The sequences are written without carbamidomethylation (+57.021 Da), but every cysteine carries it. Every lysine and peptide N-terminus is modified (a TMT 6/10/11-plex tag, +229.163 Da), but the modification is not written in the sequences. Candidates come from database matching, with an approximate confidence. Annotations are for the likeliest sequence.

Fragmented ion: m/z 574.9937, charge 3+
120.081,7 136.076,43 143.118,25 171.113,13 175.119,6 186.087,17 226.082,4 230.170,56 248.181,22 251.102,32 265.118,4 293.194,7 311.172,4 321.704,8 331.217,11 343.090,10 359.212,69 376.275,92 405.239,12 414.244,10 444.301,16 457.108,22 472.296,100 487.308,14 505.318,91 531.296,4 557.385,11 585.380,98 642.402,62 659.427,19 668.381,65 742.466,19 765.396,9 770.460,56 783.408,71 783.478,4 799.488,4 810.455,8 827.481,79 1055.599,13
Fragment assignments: 472.296 [b2]; 585.380 [b3]; 376.275 [y1]; 505.318 [y2]; 827.481 [b6]; 783.408 [y4]; 359.212 [b1]; 668.381 [y3]; 642.402 [b4]; 770.460 [b5]; 230.170 [tag ion]; 136.076 [imm Y]; 143.118 [internal-LG-CO]; 742.466 [a5]; 186.087 [internal-GQ]; 444.301 [a2]; 487.308 [y2-H2O]; 171.113 [internal-LG]; 1055.599 [b8]; 331.217 [a1]; 557.385 [a3]; 765.396 [y4-H2O]; 810.455 [b6-NH3]; 799.488 [a6]
Best match: ELLGQGIDYEK 99%
PTMs: only the fixed ones
Calculated mass: 1721.9605 Da
Error: -0.7 ppm
Explained intensity: 86%
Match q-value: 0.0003
Protein match: COMM domain-containing protein 4 (COMMD4, Q9H0A8)
Protein's organism: Homo sapiens

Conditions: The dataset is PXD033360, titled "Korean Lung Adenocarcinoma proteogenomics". Sampled organism(s): Homo sapiens. Recorded for this sample: material: lung tissue; clinical group: never-smoker lung adenocarcinoma without EGFR or ALK alteration; extract: tryptic peptides, high-pH reversed-phase fraction, global proteome; fraction: 14. The digesting enzyme was trypsin. Fragment spectra were generated by HCD and measured on Q Exactive.